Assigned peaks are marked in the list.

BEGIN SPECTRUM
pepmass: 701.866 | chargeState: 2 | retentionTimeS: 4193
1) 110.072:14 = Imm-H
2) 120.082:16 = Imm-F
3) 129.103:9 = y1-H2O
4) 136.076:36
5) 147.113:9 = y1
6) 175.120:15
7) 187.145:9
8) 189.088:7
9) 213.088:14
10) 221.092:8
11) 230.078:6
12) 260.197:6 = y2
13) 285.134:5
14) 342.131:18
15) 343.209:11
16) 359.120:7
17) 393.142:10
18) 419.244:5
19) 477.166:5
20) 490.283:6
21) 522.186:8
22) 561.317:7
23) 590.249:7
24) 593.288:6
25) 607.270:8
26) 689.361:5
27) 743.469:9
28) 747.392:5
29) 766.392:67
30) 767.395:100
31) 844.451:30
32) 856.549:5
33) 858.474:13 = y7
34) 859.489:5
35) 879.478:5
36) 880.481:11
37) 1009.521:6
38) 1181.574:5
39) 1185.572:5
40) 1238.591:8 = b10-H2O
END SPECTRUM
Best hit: IM(+15.99)HFPTWVDLK
Posterior probability: 90%
Modifications: oxidation on M2; Calculated monoisotopic mass: 1401.7115 Da; Intensity explained: 14%; Backbone bonds with an ion: 3 of 10; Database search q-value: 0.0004; Protein match: ATP-dependent RNA helicase DDX1 (DDX1, Q92499); Species: Homo sapiens; Residues whose order the peaks leave open: I1-F4, P5-D9
Probable second peptide in the scan: DTPDEPWAFPAR, charge 2, m/z 701.33; its peaks: 175.120: y1, 343.209: y3, 561.317: y5, 747.392: y6, 844.451: y7, 1185.572: y10

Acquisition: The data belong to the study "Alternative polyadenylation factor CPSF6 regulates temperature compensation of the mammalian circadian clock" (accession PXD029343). The sample analysed here came from Homo sapiens. Sample conditions: strain: U-2 OS; material: cells. Proteins were subjected to digestion with trypsin. Spectra were acquired by HCD fragmentation; the instrument was Q Exactive HF.